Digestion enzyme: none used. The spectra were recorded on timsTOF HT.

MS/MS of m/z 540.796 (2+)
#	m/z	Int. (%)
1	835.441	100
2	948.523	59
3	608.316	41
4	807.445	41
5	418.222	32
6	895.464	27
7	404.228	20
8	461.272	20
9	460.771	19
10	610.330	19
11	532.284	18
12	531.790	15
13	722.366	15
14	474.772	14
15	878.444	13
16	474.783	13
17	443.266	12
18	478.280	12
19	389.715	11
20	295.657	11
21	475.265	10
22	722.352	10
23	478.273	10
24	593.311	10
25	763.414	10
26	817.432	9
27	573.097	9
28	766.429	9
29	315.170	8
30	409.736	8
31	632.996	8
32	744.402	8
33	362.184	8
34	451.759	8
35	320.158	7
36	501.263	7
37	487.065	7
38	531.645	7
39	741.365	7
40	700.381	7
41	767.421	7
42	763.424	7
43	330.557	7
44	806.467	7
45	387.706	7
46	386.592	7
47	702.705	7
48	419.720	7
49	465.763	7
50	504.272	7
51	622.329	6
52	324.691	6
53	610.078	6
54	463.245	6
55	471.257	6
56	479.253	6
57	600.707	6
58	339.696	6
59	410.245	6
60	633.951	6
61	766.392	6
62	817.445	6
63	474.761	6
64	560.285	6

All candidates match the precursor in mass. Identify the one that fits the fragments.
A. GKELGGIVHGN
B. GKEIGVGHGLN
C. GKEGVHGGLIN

The answer is C. Matched b and y ions: 5 for A, 8 for B and 11 for C.

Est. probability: 0.99
Labelled peaks: b6-H2O++ = 295.657, b3 = 315.170, b9++ = 418.222, b10-H2O++ = 465.763, b5 = 471.257, b10++ = 474.772, precursor-H2O++ = 531.790, precursor-NH3++ = 532.284, y6-NH3 = 593.311, b6 = 608.316, y6 = 610.330, b8 = 722.352, y8 = 766.429, a9 = 807.445, b9-H2O = 817.432, b9 = 835.441, y9-NH3 = 878.444, y9 = 895.464, b10 = 948.523